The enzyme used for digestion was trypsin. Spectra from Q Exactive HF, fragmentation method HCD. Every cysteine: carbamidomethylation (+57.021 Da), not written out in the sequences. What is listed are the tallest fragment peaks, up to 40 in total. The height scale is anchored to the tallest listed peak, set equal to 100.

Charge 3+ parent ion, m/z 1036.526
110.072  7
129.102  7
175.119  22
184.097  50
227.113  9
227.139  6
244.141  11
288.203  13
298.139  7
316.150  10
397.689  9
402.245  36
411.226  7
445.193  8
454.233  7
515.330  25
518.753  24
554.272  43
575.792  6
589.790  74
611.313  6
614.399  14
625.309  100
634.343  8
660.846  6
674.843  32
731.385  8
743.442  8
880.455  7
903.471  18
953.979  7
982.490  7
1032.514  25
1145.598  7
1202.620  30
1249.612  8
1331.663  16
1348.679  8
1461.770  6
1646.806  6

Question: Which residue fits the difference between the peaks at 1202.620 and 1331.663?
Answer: The residue matching the gap of 129.043 is glutamate (E), residue mass 129.043.

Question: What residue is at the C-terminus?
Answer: That is arginine (R).

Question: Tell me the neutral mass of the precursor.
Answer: Using (m/z − 1.00728) × 3, the mass is 3106.556 Da.

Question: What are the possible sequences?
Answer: SRPVGHCLEAAAVLSK(succ)EGIECEVINLR
Chance of being right: 0.90
Runners-up: none found

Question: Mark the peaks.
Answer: 625.309 b12++ | 589.790 b11++ | 554.272 b10++ | 402.245 y3 | 674.843 b13++ | 1202.620 y10 | 1032.514 y8 | 515.330 y4 | 518.753 b9++ | 175.119 y1 | 903.471 y7 | 1331.663 y11 | 614.399 y5 | 288.203 y2 | 244.141 b2 | 316.150 int SK(succ) | 397.689 b7++ | 227.113 b2-NH3 | 1348.679 b13 | 731.385 b14++ | 743.442 y6 | 634.343 b6 | 445.193 int SK(succ)E | 1249.612 b12 | 454.233 b8++ | 110.072 imm H | 880.455 y14++ | 298.139 int SK(succ)-H2O | 1145.598 y9 | 1646.806 y13 | 1461.770 b14